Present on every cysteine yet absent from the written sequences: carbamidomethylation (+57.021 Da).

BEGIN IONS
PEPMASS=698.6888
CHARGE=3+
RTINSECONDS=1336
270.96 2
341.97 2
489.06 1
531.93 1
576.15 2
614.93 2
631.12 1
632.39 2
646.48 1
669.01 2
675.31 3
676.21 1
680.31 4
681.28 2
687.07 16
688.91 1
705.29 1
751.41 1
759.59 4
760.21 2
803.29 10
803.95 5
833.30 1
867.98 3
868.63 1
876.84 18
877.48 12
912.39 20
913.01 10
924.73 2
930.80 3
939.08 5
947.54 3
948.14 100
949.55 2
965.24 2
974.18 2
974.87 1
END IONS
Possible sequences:
- AQAAFSNLNDKTQESVSGVK (firm, 99%)
Formula: C88H144N26O33 | Calculated mass: 2093.0389 Da | Protein: ATP-binding cassette subfamily B protein (C8U37_10919, A0A2T5IKA6) | Residues: 189-208 | Precursor neutral mass: 2093.045 Da
Ion assignments: b3+ = 270.96, b4+ = 341.97, y7-H2O+ or b13-NH3++ = 687.07, y16-H2O++ = 867.98, y16++ = 876.84, y17++ = 912.39, y18-H2O++ = 939.08, y18++ = 948.14

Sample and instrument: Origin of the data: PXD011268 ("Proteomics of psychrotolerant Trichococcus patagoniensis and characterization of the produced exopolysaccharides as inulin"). Derived from Trichococcus patagoniensis. Digestion enzyme: trypsin. Instrument: LTQ Orbitrap (fragmentation by CID). Fragments were measured at unit resolution, so match them within 0.5 m/z.